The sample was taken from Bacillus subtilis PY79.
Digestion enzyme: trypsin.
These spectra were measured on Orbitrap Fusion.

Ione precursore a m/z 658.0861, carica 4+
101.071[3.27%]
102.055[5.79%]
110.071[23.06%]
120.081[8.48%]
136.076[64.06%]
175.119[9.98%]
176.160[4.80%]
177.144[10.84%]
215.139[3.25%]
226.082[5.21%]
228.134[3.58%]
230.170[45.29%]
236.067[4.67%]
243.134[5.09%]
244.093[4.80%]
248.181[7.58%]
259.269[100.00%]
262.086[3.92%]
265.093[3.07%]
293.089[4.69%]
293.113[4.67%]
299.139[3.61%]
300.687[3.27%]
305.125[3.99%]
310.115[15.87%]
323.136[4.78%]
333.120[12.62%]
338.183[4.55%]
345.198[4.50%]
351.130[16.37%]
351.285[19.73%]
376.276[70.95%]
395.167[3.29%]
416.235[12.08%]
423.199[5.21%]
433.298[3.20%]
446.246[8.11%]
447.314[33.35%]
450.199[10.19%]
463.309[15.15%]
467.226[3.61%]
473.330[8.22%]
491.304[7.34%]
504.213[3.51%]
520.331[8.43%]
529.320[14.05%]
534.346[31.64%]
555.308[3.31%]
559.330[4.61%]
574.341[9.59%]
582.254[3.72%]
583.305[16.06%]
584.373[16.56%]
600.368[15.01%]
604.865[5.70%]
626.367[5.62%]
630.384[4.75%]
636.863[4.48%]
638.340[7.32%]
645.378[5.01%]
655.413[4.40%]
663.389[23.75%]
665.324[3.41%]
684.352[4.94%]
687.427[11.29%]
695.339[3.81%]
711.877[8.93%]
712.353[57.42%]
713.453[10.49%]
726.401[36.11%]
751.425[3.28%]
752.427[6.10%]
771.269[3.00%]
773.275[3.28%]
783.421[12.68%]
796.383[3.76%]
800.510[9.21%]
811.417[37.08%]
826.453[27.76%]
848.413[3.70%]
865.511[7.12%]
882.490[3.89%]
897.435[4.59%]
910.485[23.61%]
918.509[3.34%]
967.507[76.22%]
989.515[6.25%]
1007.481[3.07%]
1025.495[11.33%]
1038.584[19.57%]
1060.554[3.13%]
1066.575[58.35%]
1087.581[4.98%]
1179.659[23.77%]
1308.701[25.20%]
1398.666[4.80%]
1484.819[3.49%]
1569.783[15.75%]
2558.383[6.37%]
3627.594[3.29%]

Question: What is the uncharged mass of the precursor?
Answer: A neutral mass of 2628.315 Da follows from (m/z − 1.00728) × 4.

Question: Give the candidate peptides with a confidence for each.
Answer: [+229.1629]-TDHEVVGVIENM[+15.9949]AYYESAK[+229.1629]
How sure: near certain

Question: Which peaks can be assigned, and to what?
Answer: 376.276 = y(1) | 447.314 = y(2) | 534.346 = y(3) | 663.389 = y(4) | 826.453 = y(5) | 989.515 = y(6) | 1060.554 = y(7) | 446.246 = b(2) | 583.305 = b(3) | 712.353 = b(4) | 811.417 = b(5) | 910.485 = b(6) | 967.507 = b(7) | 1066.575 = b(8) | 1179.659 = b(9) | 1308.701 = b(10) | 711.877 = b(11)²⁺ | 1569.783 = b(12) | 645.378 = y(4)-H2O | 555.308 = a(3) | 684.352 = a(4) | 783.421 = a(5) | 882.490 = a(6) | 1038.584 = a(8) | 215.139 = int(IE-CO) | 226.082 = int(EN-H2O) | 243.134 = int(IE) | 244.093 = int(EN) | 262.086 = int(NM[+15.9949]) | 293.113 = int(YE) | 504.213 = int(IENM[+15.9949]) | 102.055 = Imm-E | 110.071 = Imm-H | 136.076 = Imm-Y | 230.170 = cleaved tag

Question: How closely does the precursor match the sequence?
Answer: Expected m/z 658.0860; deviation +0.2 ppm.

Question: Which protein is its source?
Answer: Iron-sulfur cluster carrier protein (salA, P50863), residues 264 to 282.

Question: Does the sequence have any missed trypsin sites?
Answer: None were missed.